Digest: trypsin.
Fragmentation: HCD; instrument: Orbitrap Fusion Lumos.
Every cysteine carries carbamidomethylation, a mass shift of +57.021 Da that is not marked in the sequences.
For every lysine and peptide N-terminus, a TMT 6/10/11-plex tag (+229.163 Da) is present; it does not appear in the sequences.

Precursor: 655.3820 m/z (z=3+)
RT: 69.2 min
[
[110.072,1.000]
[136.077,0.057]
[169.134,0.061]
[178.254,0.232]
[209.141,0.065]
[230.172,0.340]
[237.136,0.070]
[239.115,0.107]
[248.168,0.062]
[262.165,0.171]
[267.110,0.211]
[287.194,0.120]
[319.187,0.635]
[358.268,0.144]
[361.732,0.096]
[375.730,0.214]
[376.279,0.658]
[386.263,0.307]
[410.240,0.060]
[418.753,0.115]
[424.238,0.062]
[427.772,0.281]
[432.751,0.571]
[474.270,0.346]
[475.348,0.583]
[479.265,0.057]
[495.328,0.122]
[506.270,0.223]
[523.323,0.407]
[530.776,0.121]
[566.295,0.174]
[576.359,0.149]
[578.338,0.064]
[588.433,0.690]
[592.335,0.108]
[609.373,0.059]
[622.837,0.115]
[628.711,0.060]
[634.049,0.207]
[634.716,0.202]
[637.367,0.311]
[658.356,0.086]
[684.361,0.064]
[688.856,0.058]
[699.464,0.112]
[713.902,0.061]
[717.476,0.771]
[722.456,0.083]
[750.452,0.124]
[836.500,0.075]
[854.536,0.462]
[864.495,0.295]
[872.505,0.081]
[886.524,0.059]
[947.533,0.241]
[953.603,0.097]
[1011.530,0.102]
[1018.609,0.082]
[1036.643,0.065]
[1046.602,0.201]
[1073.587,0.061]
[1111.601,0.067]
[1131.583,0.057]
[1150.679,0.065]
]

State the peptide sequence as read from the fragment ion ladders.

In neutral form, the 3+ precursor at m/z 655.3820 has a mass of 1963.124 Da.

y ladder (C-terminus first), start = water + proton (19.018):
y1 376.279: +357.261 = K(+229.16)
y2 475.348: +99.069 = V
y3 588.433: +113.085 = L/I
y4 717.476: +129.043 = E
y5 854.536: +137.060 = H
y6 953.603: +99.067 = V
From: last y ion; to: whole peptide (MH+); difference: 1010.53 = residues not identified by this step

b series, read from the N-terminus, starting from a proton (1.007):
b1 287.194: +286.187 = G with the terminal +229.16
b2 386.263: +99.069 = V
b3 523.323: +137.060 = H
b4 637.367: +114.044 = N
b5 750.452: +113.085 = L/I
b6 864.495: +114.043 = N
b7 1011.530: +147.035 = M(+15.99)

The matched peptide is GVHNLNM[Oxidation]VHELVK, calculated mass 1963.108 Da. Telling L from I takes more than these masses.

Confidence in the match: confident
Fragment annotation: y1+ (376.279), y2+ (475.348), y3+ (588.433), y4+ (717.476), y5+ (854.536), y5++ (427.772), y6+ (953.603), b1+ (287.194), b2+ (386.263), b3+ (523.323), b3++ (262.165), b4+ (637.367), b4++ (319.187), b5+ (750.452), b5++ (375.730), b6+ (864.495), b6++ (432.751), b7+ (1011.530), b7++ (506.270), b10++ (688.856), y4-H2O+ (699.464), y7-CH4SO+ (1036.643), y8-CH4SO+ (1150.679), b6-NH3++ (424.238), b7-CH4SO+ (947.533), b8-CH4SO+ (1046.602), a2+ (358.268), a3+ (495.328), a4+ (609.373), a5+ (722.456), a6+ (836.500), p-CH4SO+++ (634.049), internal-VH-CO (209.141), internal-VH (237.136), internal-HE-CO (239.115), internal-HE (267.110), internal-VHEL (479.265), H immonium (110.072), whole tag (230.172)